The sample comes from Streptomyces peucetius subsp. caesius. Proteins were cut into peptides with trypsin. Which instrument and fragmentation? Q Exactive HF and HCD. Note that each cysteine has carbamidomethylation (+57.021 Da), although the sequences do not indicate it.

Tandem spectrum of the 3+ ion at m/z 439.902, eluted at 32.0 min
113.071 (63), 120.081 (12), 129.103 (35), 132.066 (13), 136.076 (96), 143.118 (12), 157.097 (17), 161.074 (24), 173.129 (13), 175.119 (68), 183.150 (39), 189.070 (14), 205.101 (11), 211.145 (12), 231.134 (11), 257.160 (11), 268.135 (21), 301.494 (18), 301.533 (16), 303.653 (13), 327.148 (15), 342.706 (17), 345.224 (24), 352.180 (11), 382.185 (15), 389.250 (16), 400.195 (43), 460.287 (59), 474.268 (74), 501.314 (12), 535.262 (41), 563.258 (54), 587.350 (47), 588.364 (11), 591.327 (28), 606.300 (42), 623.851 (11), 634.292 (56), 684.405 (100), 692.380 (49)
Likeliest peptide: ERNYAPLEAVR, probability 99%
Chemical formula: C57H92N18O18
Explained intensity: 59%
Backbone bonds with an ion: 7 of 10
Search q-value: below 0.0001
Protein's organism: Streptomyces peucetius
Stretches of unproven order: E1-N3, A9-V10
Ion assignments:
113.071 63 ?
120.081 12 ?
129.103 35 ?
132.066 13 ?
136.076 96 immonium Y
143.118 12 ?
157.097 17 ?
161.074 24 ?
173.129 13 ?
175.119 68 y1
183.150 39 int(PL-CO)
189.070 14 ?
205.101 11 ?
211.145 12 int(PL)
231.134 11 ?
257.160 11 y2-NH3
268.135 21 ?
301.494 18 ?
301.533 16 ?
303.653 13 ?
327.148 15 ?
342.706 17 y6(2+)
345.224 24 y3
352.180 11 ?
382.185 15 b3-H2O
389.250 16 ?
400.195 43 b3
460.287 59 ?
474.268 74 y4
501.314 12 ?
535.262 41 a4
563.258 54 b4
587.350 47 y5
588.364 11 ?
591.327 28 ?
606.300 42 a5
623.851 11 ?
634.292 56 b5
684.405 100 y6
692.380 49 ?